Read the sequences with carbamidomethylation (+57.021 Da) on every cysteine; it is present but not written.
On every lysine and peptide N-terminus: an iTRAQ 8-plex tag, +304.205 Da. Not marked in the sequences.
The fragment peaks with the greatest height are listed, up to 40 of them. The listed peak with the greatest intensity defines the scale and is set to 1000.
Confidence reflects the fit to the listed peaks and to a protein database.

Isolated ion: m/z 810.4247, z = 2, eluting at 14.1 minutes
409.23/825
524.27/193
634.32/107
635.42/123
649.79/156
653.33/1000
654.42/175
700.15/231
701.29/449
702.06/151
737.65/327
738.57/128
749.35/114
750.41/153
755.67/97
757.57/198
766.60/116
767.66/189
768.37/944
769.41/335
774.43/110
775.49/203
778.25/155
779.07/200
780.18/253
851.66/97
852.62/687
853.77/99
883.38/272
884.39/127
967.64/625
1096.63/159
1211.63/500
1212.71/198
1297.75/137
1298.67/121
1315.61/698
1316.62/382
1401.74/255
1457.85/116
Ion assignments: 409.23 (y3) | 524.27 (y4) | 653.33 (y5) | 768.37 (y6) | 883.38 (y7) | 737.65 (b1) | 852.62 (b2) | 967.64 (b3) | 1096.63 (b4) | 1211.63 (b5) | 750.41 (y6-H2O) | 654.42 (y5 iso1) | 738.57 (b1 iso1) | 769.41 (y6 iso1) | 853.77 (b2 iso1) | 884.39 (y7 iso1) | 1212.71 (b5 iso1)
Assignment: KDDEDSFR, 99%
Modified residues: only the fixed ones | Formula: C55[13C]14H110N18[15N]2O24 | Explained intensity: 59% | Bonds covered: 5 of 7 | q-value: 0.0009 | Neutral mass: 1618.835 Da | Order taken from the database: S6-R8

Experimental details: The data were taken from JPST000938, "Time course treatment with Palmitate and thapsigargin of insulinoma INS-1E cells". Taxonomy: Rattus rattus. Recorded for this sample: material: INS-1E insulinoma cells; strain: INS-1E. The digest was prepared with trypsin. The instrument in this experiment was LTQ Orbitrap Velos; ions were fragmented by CID. Expect fragment mass errors of up to 0.5 m/z.